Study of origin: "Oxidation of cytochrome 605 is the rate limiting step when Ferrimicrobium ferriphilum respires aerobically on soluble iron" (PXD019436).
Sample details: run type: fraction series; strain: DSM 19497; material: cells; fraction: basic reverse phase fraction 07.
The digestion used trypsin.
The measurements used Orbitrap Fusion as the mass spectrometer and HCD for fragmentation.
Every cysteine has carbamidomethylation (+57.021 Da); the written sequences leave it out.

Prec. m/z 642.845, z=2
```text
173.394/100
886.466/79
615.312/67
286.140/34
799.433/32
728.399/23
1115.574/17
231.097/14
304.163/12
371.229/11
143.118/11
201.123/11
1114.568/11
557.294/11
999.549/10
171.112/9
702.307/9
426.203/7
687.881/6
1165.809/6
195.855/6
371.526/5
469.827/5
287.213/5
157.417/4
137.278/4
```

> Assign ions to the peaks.
a2 at 143.12, b2 at 171.11, IS internal at 201.12, b3 at 286.14, y2 at 304.16, b6 at 557.29, y5 at 615.31, y6 at 728.40, y7 at 799.43, y8 at 886.47, y9 at 999.55, y10 at 1114.57

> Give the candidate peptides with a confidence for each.
GIDISALPVDER
Match confidence: near certain, 99%
Other candidates: none found

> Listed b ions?
b2, b3 and b6.